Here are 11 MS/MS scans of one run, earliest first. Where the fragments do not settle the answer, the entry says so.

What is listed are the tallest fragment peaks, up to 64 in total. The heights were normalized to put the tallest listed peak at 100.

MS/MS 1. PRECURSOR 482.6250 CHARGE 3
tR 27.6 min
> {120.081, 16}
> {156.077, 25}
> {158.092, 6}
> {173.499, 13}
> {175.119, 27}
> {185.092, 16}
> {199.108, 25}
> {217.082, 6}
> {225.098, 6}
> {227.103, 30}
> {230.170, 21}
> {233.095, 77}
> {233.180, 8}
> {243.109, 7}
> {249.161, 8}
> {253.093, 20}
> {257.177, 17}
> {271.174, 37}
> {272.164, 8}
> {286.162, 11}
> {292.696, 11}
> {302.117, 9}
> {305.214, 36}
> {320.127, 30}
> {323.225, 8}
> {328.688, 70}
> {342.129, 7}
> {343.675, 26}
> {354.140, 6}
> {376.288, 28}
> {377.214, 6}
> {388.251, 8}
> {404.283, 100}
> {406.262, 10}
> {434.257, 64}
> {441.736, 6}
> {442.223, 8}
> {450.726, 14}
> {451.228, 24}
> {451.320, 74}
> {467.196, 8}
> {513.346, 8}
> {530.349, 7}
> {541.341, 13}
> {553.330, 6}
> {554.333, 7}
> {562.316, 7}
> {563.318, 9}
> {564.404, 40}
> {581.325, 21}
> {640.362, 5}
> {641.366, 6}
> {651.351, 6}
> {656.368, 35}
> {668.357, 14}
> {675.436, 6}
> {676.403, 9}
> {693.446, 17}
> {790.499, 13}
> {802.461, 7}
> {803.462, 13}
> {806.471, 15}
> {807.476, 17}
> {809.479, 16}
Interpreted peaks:
y1+: 451.320
y2+: 564.404
y3+: 693.446
y4+: 790.499
b1+: 404.283
b2+: 541.341
b2++: 271.174
b3+: 656.368
b3++: 328.688
b4++: 377.214
b5++: 441.736
y3-H2O+: 675.436
a1+: 376.288
a2+: 513.346
int(DPE): 342.129
intact tag: 305.214
Top candidate: [TMTpro]-VHDPEIK[TMTpro] (high, 99%)
Mods: a TMTpro tag on the N-terminus and a TMTpro tag on K7 | Error: -0.2 ppm | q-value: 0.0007

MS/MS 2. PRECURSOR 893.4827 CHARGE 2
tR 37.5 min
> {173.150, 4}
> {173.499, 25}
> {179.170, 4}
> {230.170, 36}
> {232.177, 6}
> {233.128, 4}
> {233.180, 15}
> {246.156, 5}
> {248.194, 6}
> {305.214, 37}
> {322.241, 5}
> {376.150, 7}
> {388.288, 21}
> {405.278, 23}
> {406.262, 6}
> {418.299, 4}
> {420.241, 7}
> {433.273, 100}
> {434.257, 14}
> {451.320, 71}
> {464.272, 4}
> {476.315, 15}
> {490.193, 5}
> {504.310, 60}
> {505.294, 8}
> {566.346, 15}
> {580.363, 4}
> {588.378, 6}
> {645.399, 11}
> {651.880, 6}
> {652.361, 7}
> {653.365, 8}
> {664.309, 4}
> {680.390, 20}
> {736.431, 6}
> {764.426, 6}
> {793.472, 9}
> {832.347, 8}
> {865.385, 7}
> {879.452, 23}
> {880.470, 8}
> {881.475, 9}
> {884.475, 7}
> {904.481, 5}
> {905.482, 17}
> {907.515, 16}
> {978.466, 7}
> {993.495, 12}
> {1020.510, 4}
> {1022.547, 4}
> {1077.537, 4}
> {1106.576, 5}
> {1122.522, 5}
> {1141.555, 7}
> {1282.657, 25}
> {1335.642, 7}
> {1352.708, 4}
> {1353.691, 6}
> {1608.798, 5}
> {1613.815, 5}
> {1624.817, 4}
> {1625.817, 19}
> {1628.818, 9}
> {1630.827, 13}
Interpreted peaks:
y1+: 451.320
y2+: 566.346
y3+: 680.390
y4+: 793.472
y5+: 907.515
y6+: 1022.547
y8+: 1282.657
y9+: 1353.691
b1+: 433.273
b2+: 504.310
b4+: 764.426
b5+: 879.452
b6+: 993.495
b7+: 1106.576
b9+: 1335.642
a1+: 405.278
a2+: 476.315
a4+: 736.431
precursor-H2O++: 884.475
int(PYD): 376.150
int(PYDN): 490.193
intact tag: 305.214
Top candidate: [TMTpro]-QAPYDNLNDK[TMTpro] (high, 99%)
Mods: a TMTpro tag on the N-terminus and a TMTpro tag on K10 | Error: -2.6 ppm | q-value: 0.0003

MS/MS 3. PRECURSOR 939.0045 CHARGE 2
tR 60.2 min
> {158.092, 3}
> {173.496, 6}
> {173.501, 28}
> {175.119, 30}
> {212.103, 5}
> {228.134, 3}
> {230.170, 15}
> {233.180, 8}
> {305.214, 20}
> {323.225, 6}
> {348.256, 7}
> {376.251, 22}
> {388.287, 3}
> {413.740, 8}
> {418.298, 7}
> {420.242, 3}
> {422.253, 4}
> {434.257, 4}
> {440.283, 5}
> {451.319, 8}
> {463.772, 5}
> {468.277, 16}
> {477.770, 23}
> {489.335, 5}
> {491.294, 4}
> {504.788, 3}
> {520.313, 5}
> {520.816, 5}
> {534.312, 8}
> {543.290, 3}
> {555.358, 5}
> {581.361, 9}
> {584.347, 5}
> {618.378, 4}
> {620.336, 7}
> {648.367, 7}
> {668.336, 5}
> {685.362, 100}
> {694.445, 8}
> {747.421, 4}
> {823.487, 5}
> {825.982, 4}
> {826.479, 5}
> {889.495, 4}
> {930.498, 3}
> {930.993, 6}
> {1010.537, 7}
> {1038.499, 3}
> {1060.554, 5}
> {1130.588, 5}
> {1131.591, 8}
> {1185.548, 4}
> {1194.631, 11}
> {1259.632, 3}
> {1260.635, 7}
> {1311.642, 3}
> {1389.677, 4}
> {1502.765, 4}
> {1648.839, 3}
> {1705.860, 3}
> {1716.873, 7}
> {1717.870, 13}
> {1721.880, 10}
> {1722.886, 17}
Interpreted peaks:
y1+: 175.119
y12+: 1130.588
y13+: 1259.632
b1+: 376.251
b2+: 489.335
b3+: 618.378
b4+: 747.421
b6+: 889.495
y1-NH3+: 158.092
y5-NH3+: 543.290
a1+: 348.256
precursor-NH3++: 930.498
intact tag: 305.214
precursor-NH3++ isotope: 930.993
Top candidate: [TMTpro]-ALEEAANSGGLNLSAR (fairly high, 90%)
Mods: a TMTpro tag on the N-terminus | Error: -1.6 ppm | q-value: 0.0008
Probably mixed in: [TMTpro]-YLLEQGADPNIADR (2+), giving b2+ 581.361, y6+ 685.362, b3+ 694.445, b4+ 823.487, y11+ 1185.548, b8+ 1194.631

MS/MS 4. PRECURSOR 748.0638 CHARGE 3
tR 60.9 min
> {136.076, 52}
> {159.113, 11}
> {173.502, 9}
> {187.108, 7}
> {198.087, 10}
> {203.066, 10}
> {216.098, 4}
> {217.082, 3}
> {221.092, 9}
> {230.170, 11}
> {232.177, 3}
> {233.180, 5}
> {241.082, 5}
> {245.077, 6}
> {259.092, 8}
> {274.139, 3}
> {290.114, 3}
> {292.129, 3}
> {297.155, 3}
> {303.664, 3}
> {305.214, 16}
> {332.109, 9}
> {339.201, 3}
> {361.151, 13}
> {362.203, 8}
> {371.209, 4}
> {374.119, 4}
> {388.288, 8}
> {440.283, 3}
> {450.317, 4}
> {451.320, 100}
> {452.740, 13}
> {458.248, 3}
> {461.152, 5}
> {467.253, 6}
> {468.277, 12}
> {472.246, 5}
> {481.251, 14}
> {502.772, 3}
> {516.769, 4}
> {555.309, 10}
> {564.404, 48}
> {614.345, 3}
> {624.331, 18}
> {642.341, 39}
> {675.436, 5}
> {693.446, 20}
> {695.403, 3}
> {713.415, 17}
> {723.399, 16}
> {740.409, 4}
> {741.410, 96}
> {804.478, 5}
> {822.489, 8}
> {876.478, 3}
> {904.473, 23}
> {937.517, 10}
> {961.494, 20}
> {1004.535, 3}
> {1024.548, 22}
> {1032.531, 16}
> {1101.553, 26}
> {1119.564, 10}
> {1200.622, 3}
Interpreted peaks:
y1+: 451.320
y2+: 564.404
y3+: 693.446
y4+: 822.489
y5+: 937.517
y6+: 1024.548
b1+: 468.277
b2+: 555.309
b3+: 642.341
b4+: 741.410
b5+: 904.473
b6+: 961.494
b7+: 1032.531
b8+: 1119.564
y3-H2O+: 675.436
y4-H2O+: 804.478
b3-H2O+: 624.331
b4-H2O+: 723.399
b8-H2O+: 1101.553
b9-H2O+: 1200.622
a1+: 440.283
a3+: 614.345
a4+: 713.415
a5+: 876.478
a7+: 1004.535
int(SV-CO): 159.113
int(SV): 187.108
int(GAS-H2O): 198.087
int(SD): 203.066
int(GAS): 216.098
int(DE-CO): 217.082
int(YG): 221.092
int(EE-H2O): 241.082
int(DE): 245.077
int(EE): 259.092
int(SSV): 274.139
int(YGA): 292.129
int(SDE): 332.109
int(DEE): 374.119
int(SDEE): 461.152
imm(Y): 136.076
intact tag: 305.214
Top candidate: [TMTpro]-YSSVYGASVSDEELK[TMTpro] (high, 99%)
Mods: a TMTpro tag on the N-terminus and a TMTpro tag on K15 | Error: +1.5 ppm | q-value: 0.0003

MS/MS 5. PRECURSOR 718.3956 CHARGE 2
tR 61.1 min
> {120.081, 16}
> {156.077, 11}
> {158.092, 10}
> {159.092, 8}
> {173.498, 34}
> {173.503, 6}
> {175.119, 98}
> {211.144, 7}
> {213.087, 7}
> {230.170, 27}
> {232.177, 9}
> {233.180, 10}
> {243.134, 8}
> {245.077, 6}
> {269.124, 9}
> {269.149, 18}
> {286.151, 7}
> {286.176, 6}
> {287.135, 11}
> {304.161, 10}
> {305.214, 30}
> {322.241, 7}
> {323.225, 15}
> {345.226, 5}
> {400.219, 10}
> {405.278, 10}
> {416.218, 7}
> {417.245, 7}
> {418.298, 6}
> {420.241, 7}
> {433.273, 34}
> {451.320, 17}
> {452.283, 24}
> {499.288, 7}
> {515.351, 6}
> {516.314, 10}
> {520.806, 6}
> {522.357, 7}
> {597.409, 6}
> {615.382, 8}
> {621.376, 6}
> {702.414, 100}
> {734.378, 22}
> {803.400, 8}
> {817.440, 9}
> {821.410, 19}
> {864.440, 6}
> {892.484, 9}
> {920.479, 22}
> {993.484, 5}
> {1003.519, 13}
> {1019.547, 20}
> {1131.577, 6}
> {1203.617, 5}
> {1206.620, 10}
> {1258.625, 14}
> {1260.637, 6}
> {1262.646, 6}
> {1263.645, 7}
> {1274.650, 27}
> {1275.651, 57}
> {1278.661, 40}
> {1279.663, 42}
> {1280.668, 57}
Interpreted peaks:
y1+: 175.119
y2+: 304.161
y3+: 417.245
y4+: 516.314
y5+: 615.382
y6+: 702.414
y7+: 817.440
y8+: 1003.519
b1+: 433.273
b3+: 734.378
b4+: 821.410
b5+: 920.479
b6+: 1019.547
y1-NH3+: 158.092
y2-H2O+: 286.151
y2-NH3+: 287.135
y3-NH3+: 400.219
y4-NH3+: 499.288
b4-H2O+: 803.400
a1+: 405.278
a5+: 892.484
int(LE): 243.134
int(SVV): 286.176
imm(W): 159.092
intact tag: 305.214
Top candidate: [TMTpro]-QWDSVVLER (high, 99%)
Mods: a TMTpro tag on the N-terminus | Error: -1.8 ppm | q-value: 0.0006

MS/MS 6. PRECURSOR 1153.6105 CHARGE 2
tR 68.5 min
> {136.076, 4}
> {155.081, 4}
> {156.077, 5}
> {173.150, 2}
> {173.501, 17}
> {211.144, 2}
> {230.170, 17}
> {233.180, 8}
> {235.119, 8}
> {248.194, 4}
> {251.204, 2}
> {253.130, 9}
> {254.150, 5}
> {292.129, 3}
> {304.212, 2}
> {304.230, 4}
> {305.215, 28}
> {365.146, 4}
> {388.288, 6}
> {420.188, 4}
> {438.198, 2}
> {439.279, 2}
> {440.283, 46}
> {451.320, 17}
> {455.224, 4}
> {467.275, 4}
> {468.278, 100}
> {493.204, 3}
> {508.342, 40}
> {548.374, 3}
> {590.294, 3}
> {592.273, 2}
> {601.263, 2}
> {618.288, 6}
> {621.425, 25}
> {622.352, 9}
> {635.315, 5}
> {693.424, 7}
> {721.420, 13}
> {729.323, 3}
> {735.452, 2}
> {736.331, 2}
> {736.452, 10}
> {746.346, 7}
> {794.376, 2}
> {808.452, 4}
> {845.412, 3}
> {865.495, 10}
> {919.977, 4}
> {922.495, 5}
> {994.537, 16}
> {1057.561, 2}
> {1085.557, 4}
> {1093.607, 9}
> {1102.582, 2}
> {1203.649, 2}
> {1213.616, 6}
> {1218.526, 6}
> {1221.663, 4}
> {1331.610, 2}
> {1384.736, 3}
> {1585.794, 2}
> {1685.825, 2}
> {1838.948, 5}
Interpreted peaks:
y1+: 451.320
y2+: 508.342
y3+: 621.425
y4+: 736.452
y5+: 865.495
y6+: 994.537
y7+: 1093.607
y8+: 1221.663
y9+: 1384.736
y11+: 1585.794
y14+: 1838.948
y14++: 919.977
b1+: 468.278
b3+: 622.352
b4+: 721.420
b5+: 808.452
b6+: 922.495
b7+: 1085.557
b8+: 1213.616
y8-H2O+: 1203.649
a1+: 440.283
a4+: 693.424
a7+: 1057.561
int(PG): 155.081
int(PGV): 254.150
int(YQ): 292.129
int(SNY): 365.146
int(PGVSN): 455.224
int(SNYQ): 493.204
int(PGVSNY): 618.288
imm(Y): 136.076
intact tag: 305.215
Top candidate: [TMTpro]-YPGVSNYQVEEDIGK[TMTpro] (high, 99%)
Mods: a TMTpro tag on the N-terminus and a TMTpro tag on K15 | Error: -1.0 ppm | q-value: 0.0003

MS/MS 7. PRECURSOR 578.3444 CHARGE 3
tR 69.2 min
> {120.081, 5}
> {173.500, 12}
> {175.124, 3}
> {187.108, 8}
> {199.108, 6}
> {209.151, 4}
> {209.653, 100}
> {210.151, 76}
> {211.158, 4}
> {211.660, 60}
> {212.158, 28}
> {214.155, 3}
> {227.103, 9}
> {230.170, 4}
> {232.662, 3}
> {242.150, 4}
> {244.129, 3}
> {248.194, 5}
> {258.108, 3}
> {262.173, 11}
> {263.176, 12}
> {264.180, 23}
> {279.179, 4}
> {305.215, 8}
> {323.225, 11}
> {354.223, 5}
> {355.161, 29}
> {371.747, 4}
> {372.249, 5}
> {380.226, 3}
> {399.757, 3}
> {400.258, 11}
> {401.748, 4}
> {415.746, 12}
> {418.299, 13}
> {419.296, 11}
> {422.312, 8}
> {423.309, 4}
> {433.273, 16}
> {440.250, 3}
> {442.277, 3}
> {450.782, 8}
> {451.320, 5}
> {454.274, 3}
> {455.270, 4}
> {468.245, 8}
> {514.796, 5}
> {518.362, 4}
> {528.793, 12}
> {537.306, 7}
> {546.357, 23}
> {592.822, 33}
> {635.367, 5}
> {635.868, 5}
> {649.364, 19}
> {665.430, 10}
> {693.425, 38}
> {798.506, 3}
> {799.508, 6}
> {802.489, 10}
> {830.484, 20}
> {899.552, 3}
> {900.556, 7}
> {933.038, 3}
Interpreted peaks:
y1+: 175.124
y8+: 830.484
y8++: 415.746
y10++: 514.796
b1+: 418.299
y12-H2O++: 592.822
y13-H2O++: 649.364
Top candidate: [TMTpro]-LISSPTSLIDVGAR (low, 45%)

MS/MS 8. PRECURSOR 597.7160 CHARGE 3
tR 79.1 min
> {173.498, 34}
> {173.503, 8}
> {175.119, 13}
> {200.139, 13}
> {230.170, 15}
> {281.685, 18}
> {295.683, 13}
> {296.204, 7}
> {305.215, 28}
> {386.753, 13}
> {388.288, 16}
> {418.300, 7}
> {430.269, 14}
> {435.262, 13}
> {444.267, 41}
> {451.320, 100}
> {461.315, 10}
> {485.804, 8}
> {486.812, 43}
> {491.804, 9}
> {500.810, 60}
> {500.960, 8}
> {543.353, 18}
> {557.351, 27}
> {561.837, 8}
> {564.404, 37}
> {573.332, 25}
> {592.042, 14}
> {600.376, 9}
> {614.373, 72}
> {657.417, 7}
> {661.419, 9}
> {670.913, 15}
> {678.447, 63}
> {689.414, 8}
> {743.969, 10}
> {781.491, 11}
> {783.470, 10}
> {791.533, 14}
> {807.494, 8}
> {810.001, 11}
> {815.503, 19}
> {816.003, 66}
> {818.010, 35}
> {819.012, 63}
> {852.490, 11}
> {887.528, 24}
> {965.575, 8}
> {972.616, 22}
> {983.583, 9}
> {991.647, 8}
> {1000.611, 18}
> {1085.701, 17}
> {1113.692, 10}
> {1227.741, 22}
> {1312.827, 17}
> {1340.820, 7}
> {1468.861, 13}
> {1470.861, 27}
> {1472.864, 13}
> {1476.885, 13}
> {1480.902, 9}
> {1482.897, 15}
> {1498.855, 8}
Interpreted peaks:
y1+: 451.320
y2+: 564.404
y3+: 678.447
y4+: 791.533
y6+: 991.647
b1+: 461.315
b2++: 295.683
b5+: 887.528
b5++: 444.267
b6+: 1000.611
b6++: 500.810
b7+: 1113.692
b7++: 557.351
b8+: 1227.741
b8++: 614.373
b9+: 1340.820
b9++: 670.913
y3-NH3+: 661.419
y9-H2O+: 1312.827
b2-NH3+: 573.332
b4-NH3+: 783.470
b5-H2O++: 435.262
b6-NH3+: 983.583
b6-H2O++: 491.804
a6+: 972.616
a7+: 1085.701
precursor-NH3+++: 592.042
intact tag: 305.215
Top candidate: [TMTpro]-REPLSLINLK[TMTpro] (high, 99%)
Mods: a TMTpro tag on the N-terminus and a TMTpro tag on K10 | Error: -0.7 ppm | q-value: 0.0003

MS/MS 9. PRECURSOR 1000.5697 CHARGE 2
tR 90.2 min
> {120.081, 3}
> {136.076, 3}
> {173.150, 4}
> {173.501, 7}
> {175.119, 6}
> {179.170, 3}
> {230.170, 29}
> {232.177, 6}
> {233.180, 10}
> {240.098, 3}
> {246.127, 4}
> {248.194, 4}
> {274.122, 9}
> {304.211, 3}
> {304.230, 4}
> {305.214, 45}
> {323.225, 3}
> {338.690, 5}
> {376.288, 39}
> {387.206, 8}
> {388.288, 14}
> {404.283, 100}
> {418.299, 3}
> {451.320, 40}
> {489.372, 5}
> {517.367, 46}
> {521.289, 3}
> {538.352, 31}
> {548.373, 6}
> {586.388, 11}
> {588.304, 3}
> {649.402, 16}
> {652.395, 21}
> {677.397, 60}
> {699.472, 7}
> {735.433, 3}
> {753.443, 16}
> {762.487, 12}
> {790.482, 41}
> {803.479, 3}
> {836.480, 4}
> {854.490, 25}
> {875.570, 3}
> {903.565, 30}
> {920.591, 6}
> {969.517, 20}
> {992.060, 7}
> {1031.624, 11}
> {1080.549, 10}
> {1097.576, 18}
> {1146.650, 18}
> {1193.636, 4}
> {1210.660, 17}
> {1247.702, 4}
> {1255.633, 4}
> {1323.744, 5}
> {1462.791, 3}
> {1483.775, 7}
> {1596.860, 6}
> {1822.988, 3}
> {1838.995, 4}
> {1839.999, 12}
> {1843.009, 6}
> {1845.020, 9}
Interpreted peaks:
y1+: 451.320
y2+: 538.352
y3+: 652.395
y4+: 753.443
y5+: 854.490
y6+: 969.517
y7+: 1097.576
y8+: 1210.660
y9+: 1323.744
y10+: 1483.775
y11+: 1596.860
b1+: 404.283
b2+: 517.367
b3+: 677.397
b4+: 790.482
b5+: 903.565
b6+: 1031.624
b7+: 1146.650
b8+: 1247.702
b10+: 1462.791
y4-H2O+: 735.433
y5-H2O+: 836.480
y7-NH3+: 1080.549
y8-NH3+: 1193.636
a1+: 376.288
a2+: 489.372
a3+: 649.402
a4+: 762.487
a5+: 875.570
precursor-NH3++: 992.060
int(LC[Carbamidomethyl]-CO): 246.127
int(LC[Carbamidomethyl]): 274.122
int(LC[Carbamidomethyl]I): 387.206
intact tag: 305.214
Top candidate: [TMTpro]-VLC[Carbamidomethyl]IIQDTTNSK[TMTpro] (high, 99%)
Mods: a TMTpro tag on the N-terminus, carbamidomethylation on C3 and a TMTpro tag on K12 | Error: -1.0 ppm | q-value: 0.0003

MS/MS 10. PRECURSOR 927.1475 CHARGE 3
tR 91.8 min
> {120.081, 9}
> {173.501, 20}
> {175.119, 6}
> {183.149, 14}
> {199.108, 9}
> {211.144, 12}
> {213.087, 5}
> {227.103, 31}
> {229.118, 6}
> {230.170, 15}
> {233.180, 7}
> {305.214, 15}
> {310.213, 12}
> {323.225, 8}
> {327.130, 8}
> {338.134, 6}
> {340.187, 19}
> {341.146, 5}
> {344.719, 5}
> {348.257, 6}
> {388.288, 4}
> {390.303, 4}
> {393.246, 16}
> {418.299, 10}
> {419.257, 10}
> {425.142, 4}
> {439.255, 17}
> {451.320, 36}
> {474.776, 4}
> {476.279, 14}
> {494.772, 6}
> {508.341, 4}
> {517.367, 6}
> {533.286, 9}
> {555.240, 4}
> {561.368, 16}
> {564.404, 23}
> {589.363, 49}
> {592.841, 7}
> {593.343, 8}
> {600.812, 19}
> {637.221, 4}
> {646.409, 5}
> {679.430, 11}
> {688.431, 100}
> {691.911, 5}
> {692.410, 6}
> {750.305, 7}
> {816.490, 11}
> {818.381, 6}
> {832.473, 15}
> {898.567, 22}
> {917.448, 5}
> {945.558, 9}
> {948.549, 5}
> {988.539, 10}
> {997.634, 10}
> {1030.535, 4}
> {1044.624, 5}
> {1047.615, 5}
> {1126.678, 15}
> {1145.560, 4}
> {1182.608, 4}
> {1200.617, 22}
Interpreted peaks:
y1+: 175.119
y5+: 533.286
b1+: 418.299
b2+: 517.367
b3+: 646.409
b5+: 832.473
b6+: 945.558
b7+: 1044.624
y8-CH4SO+: 818.381
y9-CH4SO+: 917.448
y10-CH4SO+: 1030.535
y11-CH4SO+: 1145.560
a1+: 390.303
intact tag: 305.214
Top candidate: [TMTpro]-LVEEGIVSPNDLDLVM[Oxidation]SDGLGMR (fairly high, 90%)
Mods: a TMTpro tag on the N-terminus and oxidation on M16 | Error: +3.7 ppm | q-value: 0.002

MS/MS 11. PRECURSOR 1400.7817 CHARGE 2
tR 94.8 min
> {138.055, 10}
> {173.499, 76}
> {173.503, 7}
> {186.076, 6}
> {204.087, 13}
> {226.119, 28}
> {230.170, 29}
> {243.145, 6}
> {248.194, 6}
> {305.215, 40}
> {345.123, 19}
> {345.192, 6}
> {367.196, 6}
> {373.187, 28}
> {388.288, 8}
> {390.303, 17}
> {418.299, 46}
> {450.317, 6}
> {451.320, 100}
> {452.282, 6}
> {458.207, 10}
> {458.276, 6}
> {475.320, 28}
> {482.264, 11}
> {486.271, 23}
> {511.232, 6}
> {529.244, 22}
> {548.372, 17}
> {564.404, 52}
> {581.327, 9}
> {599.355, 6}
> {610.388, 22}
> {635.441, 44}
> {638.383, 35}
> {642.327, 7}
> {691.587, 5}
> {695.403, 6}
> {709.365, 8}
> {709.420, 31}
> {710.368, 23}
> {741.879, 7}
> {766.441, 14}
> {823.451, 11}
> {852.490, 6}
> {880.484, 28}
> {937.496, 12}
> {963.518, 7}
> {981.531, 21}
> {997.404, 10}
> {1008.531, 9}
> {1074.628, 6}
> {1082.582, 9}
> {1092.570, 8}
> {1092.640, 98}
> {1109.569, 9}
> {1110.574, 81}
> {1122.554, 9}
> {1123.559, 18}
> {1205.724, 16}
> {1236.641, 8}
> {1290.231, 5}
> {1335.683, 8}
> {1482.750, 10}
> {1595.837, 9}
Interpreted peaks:
y1+: 451.320
y2+: 564.404
y3+: 635.441
y7+: 1092.640
y8+: 1205.724
b1+: 418.299
b2+: 475.320
b3+: 638.383
b4+: 709.420
b5+: 766.441
b6+: 880.484
b7+: 981.531
b8+: 1110.574
b10+: 1335.683
b11+: 1482.750
b12+: 1595.837
y7-H2O+: 1074.628
b7-H2O+: 963.518
b8-H2O+: 1092.570
a1+: 390.303
a3+: 610.388
a6+: 852.490
a8+: 1082.582
int(PQ): 226.119
int(PSC[Carbamidomethyl]): 345.123
int(PQF): 373.187
int(IPSC[Carbamidomethyl]): 458.207
int(PQFI): 486.271
int(PSC[Carbamidomethyl]IA): 529.244
int(PQFII): 599.355
int(PSC[Carbamidomethyl]IAI): 642.327
intact tag: 305.215
Top candidate: [TMTpro]-LGYAGNTEPQFIIPSC[Carbamidomethyl]IAIK[TMTpro] (high, 99%)
Mods: a TMTpro tag on the N-terminus, carbamidomethylation on C16 and a TMTpro tag on K20 | Error: -0.1 ppm | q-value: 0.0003

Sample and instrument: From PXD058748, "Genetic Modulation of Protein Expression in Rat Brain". Material from Rattus norvegicus was analysed. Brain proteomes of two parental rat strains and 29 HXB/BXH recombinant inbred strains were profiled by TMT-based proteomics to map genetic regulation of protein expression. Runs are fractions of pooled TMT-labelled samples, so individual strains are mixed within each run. Experimental condition: material: whole brain. The digest was prepared with trypsin. Which instrument and fragmentation? Orbitrap Fusion and HCD.